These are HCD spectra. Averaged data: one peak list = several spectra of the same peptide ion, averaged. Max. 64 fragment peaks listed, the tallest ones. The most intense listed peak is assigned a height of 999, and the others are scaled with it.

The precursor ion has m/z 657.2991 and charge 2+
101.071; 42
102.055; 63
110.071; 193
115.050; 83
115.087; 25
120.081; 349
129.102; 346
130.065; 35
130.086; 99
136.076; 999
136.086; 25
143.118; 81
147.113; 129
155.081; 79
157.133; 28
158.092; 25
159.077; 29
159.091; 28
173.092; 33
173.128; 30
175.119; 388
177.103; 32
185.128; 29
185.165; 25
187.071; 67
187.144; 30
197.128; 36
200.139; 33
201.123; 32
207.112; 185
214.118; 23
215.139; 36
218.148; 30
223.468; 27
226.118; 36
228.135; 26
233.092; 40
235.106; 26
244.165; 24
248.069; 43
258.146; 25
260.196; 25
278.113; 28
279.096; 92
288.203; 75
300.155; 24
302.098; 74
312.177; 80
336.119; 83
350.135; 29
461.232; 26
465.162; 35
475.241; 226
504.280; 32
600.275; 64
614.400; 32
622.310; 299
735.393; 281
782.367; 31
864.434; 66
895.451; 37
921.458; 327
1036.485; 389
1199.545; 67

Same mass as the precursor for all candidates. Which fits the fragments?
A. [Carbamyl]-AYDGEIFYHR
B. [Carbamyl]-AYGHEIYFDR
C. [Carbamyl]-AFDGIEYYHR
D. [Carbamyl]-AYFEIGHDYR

A, sequence [Carbamyl]-AYDGEIFYHR.

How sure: 99%
Peaks accounted for: {"y1": 175.119, "y2": 312.177, "y3": 475.241, "y4": 622.310, "y5": 735.393, "y6": 864.434, "y7": 921.458, "y7^2": 461.232, "y8": 1036.485, "y9": 1199.545, "y9^2": 600.275, "b1": 115.050, "b2": 278.113, "y1-17": 158.092, "internal GE-28": 159.077, "internal GE": 187.071, "internal YD": 279.096, "internal GEI": 300.155, "internal DGE": 302.098, "internal YDG": 336.119, "internal YDGE": 465.162, "imm(E)": 102.055, "imm(H)": 110.071, "imm(F)": 120.081, "imm(Y)": 136.076}